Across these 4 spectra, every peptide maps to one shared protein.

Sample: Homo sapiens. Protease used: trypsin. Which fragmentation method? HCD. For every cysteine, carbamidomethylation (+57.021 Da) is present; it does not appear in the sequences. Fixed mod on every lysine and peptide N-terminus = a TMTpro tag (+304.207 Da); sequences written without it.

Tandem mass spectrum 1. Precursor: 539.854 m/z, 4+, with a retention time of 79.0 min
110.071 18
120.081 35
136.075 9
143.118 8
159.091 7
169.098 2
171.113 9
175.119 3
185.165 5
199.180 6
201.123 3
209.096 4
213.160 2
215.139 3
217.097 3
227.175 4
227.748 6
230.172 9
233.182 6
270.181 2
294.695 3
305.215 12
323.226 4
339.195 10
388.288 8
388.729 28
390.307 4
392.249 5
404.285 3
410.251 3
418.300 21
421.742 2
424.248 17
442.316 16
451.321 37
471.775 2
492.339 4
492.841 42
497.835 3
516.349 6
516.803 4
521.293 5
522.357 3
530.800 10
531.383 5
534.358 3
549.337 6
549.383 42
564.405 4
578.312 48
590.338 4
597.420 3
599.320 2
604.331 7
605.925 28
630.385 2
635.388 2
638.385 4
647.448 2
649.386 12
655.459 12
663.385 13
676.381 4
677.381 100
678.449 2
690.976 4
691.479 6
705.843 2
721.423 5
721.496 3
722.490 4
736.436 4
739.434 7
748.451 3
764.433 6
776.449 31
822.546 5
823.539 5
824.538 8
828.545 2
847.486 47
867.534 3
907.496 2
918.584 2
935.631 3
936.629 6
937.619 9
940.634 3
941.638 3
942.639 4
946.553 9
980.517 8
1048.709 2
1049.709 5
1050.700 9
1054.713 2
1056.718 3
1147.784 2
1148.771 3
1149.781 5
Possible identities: {"SEGVVAVLLTKK": "almost certain, 99%"}
Peaks accounted for:
143.12,internal-VA-CO
171.11,internal-VA
185.17,internal-VL-CO
199.18,internal-LL-CO
213.16,internal-VL
215.14,internal-LT
227.18,internal-LL
270.18,internal-VVA
305.22,intact tag
392.25,b1+
404.29,y5+++
442.32,y2++
451.32,y1+
492.84,y3++
516.35,internal-TK-H2O
521.29,b2+
534.36,internal-TK
549.38,y4++
578.31,b3+
605.93,y5++
649.39,a4+
655.46,y6++
677.38,b4+
690.98,y7++
691.48,y7++ 13C
748.45,a5+
776.45,b5+
847.49,b6+
946.55,b7+

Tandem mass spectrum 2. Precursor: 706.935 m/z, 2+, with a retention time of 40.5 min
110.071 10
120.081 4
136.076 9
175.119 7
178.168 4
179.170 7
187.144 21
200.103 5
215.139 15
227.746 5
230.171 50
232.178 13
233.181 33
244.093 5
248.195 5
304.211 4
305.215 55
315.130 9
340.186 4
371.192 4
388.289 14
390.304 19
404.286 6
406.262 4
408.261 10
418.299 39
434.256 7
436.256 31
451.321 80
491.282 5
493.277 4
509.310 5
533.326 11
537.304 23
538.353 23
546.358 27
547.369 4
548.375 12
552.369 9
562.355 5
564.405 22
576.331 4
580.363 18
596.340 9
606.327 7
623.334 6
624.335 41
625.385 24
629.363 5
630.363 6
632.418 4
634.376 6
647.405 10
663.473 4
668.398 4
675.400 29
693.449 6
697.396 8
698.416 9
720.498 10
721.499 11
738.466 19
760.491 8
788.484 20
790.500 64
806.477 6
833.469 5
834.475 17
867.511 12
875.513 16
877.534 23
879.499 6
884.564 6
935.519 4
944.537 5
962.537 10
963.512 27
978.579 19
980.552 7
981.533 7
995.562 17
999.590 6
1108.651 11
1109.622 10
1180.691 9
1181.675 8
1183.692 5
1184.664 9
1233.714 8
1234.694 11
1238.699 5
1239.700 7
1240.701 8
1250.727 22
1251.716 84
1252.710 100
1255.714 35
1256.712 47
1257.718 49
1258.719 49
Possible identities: {"LQELSSK": "almost certain, 99%"}
Peaks accounted for:
305.22,intact tag
371.19,internal-QEL
390.30,a1+
418.30,b1+
434.26,y5++
451.32,y1+
538.35,y2+
546.36,b2+
625.39,y3+
647.41,a3+
675.40,b3+
698.42,precursor-NH3++
738.47,y4+
760.49,a4+
788.48,b4+
867.51,y5+
875.51,b5+
944.54,b6-H2O+
995.56,y6+

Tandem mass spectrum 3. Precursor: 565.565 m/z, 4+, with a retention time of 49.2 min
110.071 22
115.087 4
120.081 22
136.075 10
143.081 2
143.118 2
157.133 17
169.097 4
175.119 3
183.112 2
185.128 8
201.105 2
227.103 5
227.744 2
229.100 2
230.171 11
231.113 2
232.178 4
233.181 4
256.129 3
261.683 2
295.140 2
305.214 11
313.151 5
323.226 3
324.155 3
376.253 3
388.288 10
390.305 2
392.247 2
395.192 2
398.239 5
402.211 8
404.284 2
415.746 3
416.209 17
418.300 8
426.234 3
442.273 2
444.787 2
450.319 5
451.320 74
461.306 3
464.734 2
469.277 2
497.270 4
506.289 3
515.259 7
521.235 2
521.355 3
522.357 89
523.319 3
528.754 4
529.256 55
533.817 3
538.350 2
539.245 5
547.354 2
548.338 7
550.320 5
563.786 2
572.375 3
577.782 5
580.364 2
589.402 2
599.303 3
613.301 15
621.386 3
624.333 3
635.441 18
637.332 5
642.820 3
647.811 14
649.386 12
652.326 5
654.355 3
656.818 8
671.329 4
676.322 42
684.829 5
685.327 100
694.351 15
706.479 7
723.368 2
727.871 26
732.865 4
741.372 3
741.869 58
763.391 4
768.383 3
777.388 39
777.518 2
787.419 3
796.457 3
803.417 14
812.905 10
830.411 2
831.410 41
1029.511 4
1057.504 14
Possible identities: {"SNMGHPEPASGLAALAK": "almost certain, 99%"}
Peaks accounted for:
110.07,imm(H)
115.09,internal-AA-CO
143.08,internal-AA
157.13,internal-LA-CO
169.10,internal-PA
185.13,internal-LA
227.10,internal-PE
256.13,internal-PAS
261.68,y2++
305.21,intact tag
313.15,internal-PASG
324.16,internal-PEP
392.25,b1+
395.19,internal-PEPA
416.21,b5++
426.23,internal-PASGL
451.32,y1+
464.73,b6++
497.27,internal-PASGLA
506.29,b2+
522.36,y2+
529.26,b7++
539.25,internal-PEPASG
577.78,b8++
613.30,b9++
635.44,y3+
637.33,b3+
647.81,b10-H2O++
656.82,b10++
676.32,b11-H2O++
685.33,b11++
694.35,b4+
706.48,y4+
732.87,b12-H2O++
741.87,b12++
768.38,b13-H2O++
777.39,b13++
777.52,y5+
803.42,a5+
812.91,b14++
831.41,b5+
1029.51,a7+
1057.50,b7+

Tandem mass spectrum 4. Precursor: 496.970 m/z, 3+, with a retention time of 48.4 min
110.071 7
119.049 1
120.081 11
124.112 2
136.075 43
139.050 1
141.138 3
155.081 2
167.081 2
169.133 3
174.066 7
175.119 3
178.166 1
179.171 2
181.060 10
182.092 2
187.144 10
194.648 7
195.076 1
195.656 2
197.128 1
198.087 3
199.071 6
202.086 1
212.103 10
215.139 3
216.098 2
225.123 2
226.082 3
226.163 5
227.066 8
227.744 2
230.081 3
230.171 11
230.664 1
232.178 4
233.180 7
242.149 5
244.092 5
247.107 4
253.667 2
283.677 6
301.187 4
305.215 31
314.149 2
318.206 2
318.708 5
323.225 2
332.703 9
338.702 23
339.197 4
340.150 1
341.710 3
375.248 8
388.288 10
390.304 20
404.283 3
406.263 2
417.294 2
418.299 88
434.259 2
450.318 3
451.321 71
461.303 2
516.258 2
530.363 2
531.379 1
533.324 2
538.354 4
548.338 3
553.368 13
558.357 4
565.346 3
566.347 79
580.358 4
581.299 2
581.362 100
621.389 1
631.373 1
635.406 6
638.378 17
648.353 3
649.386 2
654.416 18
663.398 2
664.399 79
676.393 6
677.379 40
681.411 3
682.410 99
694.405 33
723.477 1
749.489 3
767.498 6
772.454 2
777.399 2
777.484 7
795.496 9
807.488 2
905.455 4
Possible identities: {"LYTLQDK": "highly likely, 95%"}
Peaks accounted for:
136.08,imm(Y)
187.14,internal-TL-CO
197.13,internal-TL-H2O
215.14,internal-TL
216.10,internal-QD-CO
226.16,y1++
242.15,internal-LQ
244.09,internal-QD
283.68,y2++
305.22,intact tag
338.70,y3-H2O++
339.20,y3-NH3++
390.30,a1+
418.30,b1+
451.32,y1+
548.34,y2-H2O+
553.37,a2+
566.35,y2+
581.36,b2+
654.42,a3+
664.40,b3-H2O+
676.39,y3-H2O+
677.38,y3-NH3+
682.41,b3+
694.41,y3+
767.50,a4+
777.48,b4-H2O+
795.50,b4+
807.49,y4+

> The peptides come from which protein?
Fatty acid synthase (FASN, P49327).